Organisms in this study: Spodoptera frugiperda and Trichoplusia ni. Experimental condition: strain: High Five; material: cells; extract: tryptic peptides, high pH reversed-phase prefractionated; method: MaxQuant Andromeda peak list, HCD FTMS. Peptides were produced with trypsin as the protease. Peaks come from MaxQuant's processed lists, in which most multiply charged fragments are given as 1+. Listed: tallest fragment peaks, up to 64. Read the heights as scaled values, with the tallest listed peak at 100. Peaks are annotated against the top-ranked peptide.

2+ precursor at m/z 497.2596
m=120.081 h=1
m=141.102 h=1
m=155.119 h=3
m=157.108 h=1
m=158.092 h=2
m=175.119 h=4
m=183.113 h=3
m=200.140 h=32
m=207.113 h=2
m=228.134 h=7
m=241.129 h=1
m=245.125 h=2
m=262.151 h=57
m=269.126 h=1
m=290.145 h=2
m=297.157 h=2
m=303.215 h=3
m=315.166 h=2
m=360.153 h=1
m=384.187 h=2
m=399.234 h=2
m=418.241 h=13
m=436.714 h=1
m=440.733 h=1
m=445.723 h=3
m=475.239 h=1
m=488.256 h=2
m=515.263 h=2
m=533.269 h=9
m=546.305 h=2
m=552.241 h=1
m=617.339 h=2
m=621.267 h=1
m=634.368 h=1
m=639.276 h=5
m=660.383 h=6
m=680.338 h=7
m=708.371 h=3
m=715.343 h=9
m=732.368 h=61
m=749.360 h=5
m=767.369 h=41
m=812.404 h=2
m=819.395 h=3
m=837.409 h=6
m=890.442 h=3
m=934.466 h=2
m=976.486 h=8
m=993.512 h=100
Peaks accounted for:
m/z 120.081: Imm-F
m/z 157.108: y1-H2O
m/z 158.092: y1-NH3
m/z 175.119: y1
m/z 245.125: y2-NH3
m/z 262.151: y2
m/z 269.126: b2-NH3
m/z 360.153: y3-NH3
m/z 399.234: b3
m/z 488.256: precursor-H2O++
m/z 546.305: b4
m/z 617.339: b5
m/z 708.371: y6
m/z 715.343: b6-NH3
m/z 732.368: b6
m/z 819.395: b7
m/z 837.409: y7
m/z 993.512: precursor
Peptide candidates:
- RELFADSR - 0.99
Modifications: none
Calculated mass: 992.5039 Da
Precursor mass error: +0.7 ppm
Intensity explained: 60%
Measured neutral mass: 992.505 Da
Order not fixed by the main ion series: none